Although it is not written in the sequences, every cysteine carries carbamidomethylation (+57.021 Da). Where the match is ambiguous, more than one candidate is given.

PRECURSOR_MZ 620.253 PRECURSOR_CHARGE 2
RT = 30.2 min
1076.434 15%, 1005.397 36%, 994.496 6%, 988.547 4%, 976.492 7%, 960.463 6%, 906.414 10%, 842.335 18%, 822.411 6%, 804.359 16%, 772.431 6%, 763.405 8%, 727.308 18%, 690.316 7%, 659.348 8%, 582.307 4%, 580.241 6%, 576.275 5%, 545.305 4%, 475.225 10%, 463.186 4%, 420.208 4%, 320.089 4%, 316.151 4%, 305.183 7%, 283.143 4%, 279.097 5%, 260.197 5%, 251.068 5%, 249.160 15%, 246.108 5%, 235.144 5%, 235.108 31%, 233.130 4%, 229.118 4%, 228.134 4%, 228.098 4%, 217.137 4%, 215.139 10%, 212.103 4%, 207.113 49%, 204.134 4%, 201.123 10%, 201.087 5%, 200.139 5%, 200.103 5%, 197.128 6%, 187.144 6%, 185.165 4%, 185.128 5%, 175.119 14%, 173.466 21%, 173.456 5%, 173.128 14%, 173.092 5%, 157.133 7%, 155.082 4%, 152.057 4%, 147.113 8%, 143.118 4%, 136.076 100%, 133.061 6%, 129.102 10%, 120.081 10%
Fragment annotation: y1+ +K = 147.113, y2+ +G = 204.134, y3+ +T = 305.183, y4+ +D = 420.208, y5+ +C = 580.241, y6+ +F = 727.308, y7+ +D = 842.335, y8+ +Y = 1005.397, y9+ +A = 1076.434, b2+ +YA = 235.108, y1-H2O+ = 129.102, a2+ = 207.113, internal YD = 279.097, F immonium = 120.081, Y immonium = 136.076
Top hit: YAYDFCDTGK
Confidence: 99%
Chemical formula: C55H74N12O19S
Calculated monoisotopic mass: 1238.4914 Da
Explained intensity: 50%
Cleavages seen: 9 of 9
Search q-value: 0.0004
Stretches of unproven order: none

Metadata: The proteins had been digested by trypsin. For these measurements the instrument was Orbitrap Fusion and fragmentation was done by HCD.